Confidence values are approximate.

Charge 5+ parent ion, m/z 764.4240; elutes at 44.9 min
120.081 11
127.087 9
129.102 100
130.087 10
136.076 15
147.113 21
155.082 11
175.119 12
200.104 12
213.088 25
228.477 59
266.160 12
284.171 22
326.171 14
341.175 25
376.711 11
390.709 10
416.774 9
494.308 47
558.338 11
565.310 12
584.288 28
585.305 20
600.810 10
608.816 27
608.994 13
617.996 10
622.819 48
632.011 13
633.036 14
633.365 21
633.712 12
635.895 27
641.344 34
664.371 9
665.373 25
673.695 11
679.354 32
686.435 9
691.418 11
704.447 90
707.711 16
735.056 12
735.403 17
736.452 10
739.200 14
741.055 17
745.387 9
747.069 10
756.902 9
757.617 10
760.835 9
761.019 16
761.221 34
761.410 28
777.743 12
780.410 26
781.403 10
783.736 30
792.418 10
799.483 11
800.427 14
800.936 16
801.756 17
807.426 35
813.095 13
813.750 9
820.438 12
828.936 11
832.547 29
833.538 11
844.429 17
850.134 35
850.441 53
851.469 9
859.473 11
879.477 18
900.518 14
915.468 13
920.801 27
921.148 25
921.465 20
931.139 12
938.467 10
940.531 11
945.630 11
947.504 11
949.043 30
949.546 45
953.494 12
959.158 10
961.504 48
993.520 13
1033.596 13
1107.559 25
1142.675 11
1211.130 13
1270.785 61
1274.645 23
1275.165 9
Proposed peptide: GRQQNPVVNNHIGGKGPPAPTTQAQPDLIKPLPLHK - high
Modifications: none | Formula: C169H277N53O48 | Calculated mass: 3817.0864 Da | Bonds covered: 24 of 35 | From protein: Integrator complex subunit 6 (INTS6, Q9UL03) | Organism: Homo sapiens | Observed mass: 3817.084 Da | Stretches of unproven order: G1-N5, G13-K15, P18-A19, P26-D27, P31-L32, P33-L34
Labelled peaks: 127.087 int GP-CO; 129.102 y1-H2O+; 130.087 y1-NH3+; 147.113 y1+; 155.082 int GP; 200.104 int QA; 213.088 int PD; 266.160 y2-H2O+; 284.171 y2+; 326.171 int PDL; 341.175 b6++; 390.709 b7++; 416.774 y7++; 494.308 y4+; 558.338 int PLPLH; 584.288 b5+; 585.305 b17+++; 622.819 b11++; 633.036 y17+++; 633.365 y17+++ isotope; 635.895 y11++; 641.344 b19+++; 673.695 b20+++; 679.354 b12++; 691.418 y12-NH3++; 704.447 y6+; 741.055 b22+++; 761.019 prec-NH3^5; 761.221 prec-NH3^5 isotope; 780.410 b7+; 783.736 b23+++; 799.483 y14++; 800.427 b15++; 807.426 b24+++; 828.936 b16++; 832.547 y7+; 879.477 b8+; 900.518 y16++; 920.801 b27+++; 940.531 y17-NH3++; 945.630 y8+; 949.043 y17++; 949.546 y17++ isotope; 961.504 b19++; 993.520 b9+; 1107.559 b10+; 1270.785 y11+; 1274.645 b25++

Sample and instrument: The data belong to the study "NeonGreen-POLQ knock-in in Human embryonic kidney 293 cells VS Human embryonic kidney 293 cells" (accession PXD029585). Sample: Homo sapiens. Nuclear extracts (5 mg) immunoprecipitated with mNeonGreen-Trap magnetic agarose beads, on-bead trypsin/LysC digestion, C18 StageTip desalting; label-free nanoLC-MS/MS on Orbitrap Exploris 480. Sample conditions: strain: HEK-293T; material: nuclear extract; extract: mNeonGreen-Trap immunoprecipitation. Digestion protease: trypsin. Instrument = Orbitrap Exploris 480; fragmentation = HCD.